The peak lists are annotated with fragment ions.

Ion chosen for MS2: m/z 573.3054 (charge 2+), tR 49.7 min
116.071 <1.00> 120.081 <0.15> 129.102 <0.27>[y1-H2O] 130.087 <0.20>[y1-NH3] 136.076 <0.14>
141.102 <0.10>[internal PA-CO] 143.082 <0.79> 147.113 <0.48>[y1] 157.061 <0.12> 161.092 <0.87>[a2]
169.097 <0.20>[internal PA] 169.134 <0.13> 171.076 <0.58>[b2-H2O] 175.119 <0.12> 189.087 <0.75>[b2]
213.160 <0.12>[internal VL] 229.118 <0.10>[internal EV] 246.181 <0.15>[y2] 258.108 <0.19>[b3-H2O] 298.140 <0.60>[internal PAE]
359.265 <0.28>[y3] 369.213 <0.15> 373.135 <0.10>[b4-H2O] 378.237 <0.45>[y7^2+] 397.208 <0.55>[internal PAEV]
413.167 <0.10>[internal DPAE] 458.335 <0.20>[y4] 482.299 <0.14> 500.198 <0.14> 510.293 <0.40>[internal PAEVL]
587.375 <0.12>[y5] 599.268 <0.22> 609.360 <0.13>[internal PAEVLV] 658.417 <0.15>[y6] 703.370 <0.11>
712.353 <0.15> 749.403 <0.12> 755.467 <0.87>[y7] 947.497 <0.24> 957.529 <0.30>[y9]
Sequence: STSDPAEVLVK
ID confidence: very strong, 99%
Intensity explained: 69% | Backbone bonds with an ion: 8 of 10 | Measured neutral mass: 1144.596 Da | Order not fixed by the main ion series: S1-T2, S3-D4

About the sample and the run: Sample from Homo sapiens. The sample: material: primary macrophages; treatment: influenza A virus infection (H3N2 Udorn); time: 6 h; extract: phosphopeptide enrichment (iron affinity); method: Q Exactive positive DDA top10 HCD, 110 min gradient. The data were collected using HCD fragmentation.